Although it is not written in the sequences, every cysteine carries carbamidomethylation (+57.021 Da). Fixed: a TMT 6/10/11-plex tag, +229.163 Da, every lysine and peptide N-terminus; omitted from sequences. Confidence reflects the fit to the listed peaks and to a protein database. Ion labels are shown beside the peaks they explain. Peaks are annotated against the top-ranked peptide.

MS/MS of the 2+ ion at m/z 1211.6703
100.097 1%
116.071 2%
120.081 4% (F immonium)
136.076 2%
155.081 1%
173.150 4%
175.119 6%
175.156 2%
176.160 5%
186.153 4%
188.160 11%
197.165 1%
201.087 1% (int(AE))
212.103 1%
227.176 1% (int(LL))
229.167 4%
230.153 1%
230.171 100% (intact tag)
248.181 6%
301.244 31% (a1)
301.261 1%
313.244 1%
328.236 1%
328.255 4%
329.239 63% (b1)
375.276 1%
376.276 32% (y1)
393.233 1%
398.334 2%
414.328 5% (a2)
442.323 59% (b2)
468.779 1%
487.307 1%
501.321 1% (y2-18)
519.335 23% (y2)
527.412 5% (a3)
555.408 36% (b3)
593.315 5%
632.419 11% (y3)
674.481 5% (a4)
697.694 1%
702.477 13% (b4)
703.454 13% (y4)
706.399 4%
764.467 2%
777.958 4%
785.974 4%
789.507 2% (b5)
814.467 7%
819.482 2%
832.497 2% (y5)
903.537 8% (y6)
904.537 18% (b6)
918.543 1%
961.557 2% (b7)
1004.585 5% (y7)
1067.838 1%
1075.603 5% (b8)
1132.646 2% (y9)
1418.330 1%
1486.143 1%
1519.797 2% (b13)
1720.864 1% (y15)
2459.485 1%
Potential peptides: {"VLLFSDGNSQGATAEAIE(me)K": "90%"}
Elemental formula: C101[13C]8H178N24[15N]2O35
Theoretical neutral mass: 2421.3157 Da
Precursor error: +4.3 ppm
Intensity explained: 82%
Backbone bonds with an ion: 16 of 18
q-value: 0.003
Protein match: Collagen alpha-1(VI) chain (Col6a1, Q04857)
Precursor neutral mass: 2421.326 Da
Order not fixed by the main ion series: S9-Q10, G11-A12

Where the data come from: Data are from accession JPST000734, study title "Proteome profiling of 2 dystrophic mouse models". The sample comes from Mus musculus. Sample details: strain: C57BL/6 background; material: tibialis anterior muscle; health: mixed: healthy and Duchenne muscular dystrophy models; time: 80 weeks of age; multiplexed genotypes: wild type, mdx, mdx52 (3 mice each); fraction: IEF fraction 37. The protein sample was treated with trypsin for digestion. Spectra from Q Exactive, fragmentation method HCD.